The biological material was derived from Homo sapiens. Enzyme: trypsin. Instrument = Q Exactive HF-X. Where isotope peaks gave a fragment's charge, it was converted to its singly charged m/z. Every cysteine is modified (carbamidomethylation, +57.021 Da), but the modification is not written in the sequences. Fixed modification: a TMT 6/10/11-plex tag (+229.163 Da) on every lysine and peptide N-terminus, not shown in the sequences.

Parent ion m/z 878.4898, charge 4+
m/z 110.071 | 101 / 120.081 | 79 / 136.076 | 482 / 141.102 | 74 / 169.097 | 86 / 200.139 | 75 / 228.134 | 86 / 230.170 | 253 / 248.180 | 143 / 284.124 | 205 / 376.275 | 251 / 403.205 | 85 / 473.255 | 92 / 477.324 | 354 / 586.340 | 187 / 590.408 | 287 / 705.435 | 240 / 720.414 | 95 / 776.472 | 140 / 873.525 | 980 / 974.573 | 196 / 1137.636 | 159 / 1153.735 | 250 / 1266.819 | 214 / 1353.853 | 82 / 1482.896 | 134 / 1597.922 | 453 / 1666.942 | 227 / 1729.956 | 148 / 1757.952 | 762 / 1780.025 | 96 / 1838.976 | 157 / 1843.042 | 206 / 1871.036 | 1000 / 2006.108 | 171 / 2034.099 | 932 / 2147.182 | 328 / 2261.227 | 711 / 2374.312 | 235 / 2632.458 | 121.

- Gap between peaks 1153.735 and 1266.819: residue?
  Spacing 113.084 -> leucine or isoleucine (L/I), residue mass 113.084.

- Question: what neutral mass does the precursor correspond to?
  3509.930 Da, calculated as (m/z − 1.00728) × 4.

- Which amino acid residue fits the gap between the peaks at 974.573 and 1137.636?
  The gap amounts to 163.063; the matching residue is tyrosine (Y) at residue mass 163.063.

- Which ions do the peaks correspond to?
  y1 376.275
y2 477.324
y3 590.408
y4 705.435
y5 776.472
y6 873.525
y7 974.573
y8 1137.636
b2 473.255
b3 586.340
b6 1153.735
b7 1266.819
b8 1353.853
b9 1482.896
b10 1597.922
b11 1757.952
b12 1871.036
b13 2034.099
b14 2147.182
b15 2261.227
b16 2374.312
a11 1729.956
a12 1843.042
a13 2006.108
internal-PA-CO 141.102
internal-PA 169.097
internal-NI-CO 200.139
internal-NI 228.134
internal-PAD 284.124
Imm-Y 136.076
tag ion 230.170

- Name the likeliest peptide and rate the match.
  1) ENIPLKLSEDCLYLNIYTPADLTK - 0.99